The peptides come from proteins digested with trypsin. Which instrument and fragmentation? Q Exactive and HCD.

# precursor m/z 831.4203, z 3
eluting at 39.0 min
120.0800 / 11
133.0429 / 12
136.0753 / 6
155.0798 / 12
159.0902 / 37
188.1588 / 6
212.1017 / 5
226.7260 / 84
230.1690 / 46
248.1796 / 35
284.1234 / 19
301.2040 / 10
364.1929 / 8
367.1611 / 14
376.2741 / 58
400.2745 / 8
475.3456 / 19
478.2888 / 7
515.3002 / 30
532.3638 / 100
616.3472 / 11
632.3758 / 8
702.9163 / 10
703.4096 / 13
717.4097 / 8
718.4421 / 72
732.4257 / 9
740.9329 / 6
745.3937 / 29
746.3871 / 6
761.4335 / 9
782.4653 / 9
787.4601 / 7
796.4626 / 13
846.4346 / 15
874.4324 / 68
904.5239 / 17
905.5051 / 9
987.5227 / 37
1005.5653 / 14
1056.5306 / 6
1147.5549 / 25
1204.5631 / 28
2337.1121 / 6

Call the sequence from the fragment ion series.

The 3+ precursor at m/z 831.4203 corresponds to a neutral mass of 2491.239 Da.

The y ions, taken from the C-terminus, build up from water plus a proton (19.018):
y1 376.2741: +357.2563 = K(+229.16)
y2 475.3456: +99.0715 = V
y3 532.3638: +57.0182 = G
y4 718.4421: +186.0783 = W
y5 904.5239: +186.0818 = W
y6 1005.5653: +101.0414 = T
Step from the final y ion to the whole peptide (MH+): 1486.68 = a gap, not read here

b ions in order from the N-terminus, measured from a proton (1.007):
b1 301.2040: +300.1967 = A with the terminal +229.16
b2 400.2745: +99.0705 = V
b3 515.3002: +115.0257 = D
b4 616.3472: +101.0470 = T
b5 745.3937: +129.0465 = E
b6 874.4324: +129.0387 = E
b7 987.5227: +113.0903 = L/I
b8 1147.5549: +160.0322 = C(+57.02)
b9 1204.5631: +57.0082 = G

Across the two ladders, b 1204.5631 to the complement of y 1005.5653: 283.13 = possibly P + W

So far the sequence reads [TMT6plex]-AVDTEELC[Carbamidomethyl]G[283.13]TWWGVK[TMT6plex], with masses in place of the unread parts. L is written for L/I.

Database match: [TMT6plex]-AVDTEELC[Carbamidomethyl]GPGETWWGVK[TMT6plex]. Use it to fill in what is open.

- PGE: calculated 283.117, observed 283.13
Peptide mass: 2491.246 Da (calculated).

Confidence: 0.99
Identified fragments:
| m/z | ion |
|---|---|
| 133.04 | imm. C(cam) |
| 155.08 | int GP |
| 159.09 | imm. W |
| 212.10 | int GPG |
| 230.17 | intact tag |
| 284.12 | int PGE |
| 301.20 | b1+ |
| 376.27 | y1+ |
| 400.27 | b2+ |
| 475.35 | y2+ |
| 515.30 | b3+ |
| 532.36 | y3+ |
| 616.35 | b4+ |
| 718.44 | y4+ |
| 745.39 | b5+ |
| 746.39 | b5+ isotope |
| 846.43 | a6+ |
| 874.43 | b6+ |
| 904.52 | y5+ |
| 987.52 | b7+ |
| 1005.57 | y6+ |
| 1147.55 | b8+ |
| 1204.56 | b9+ |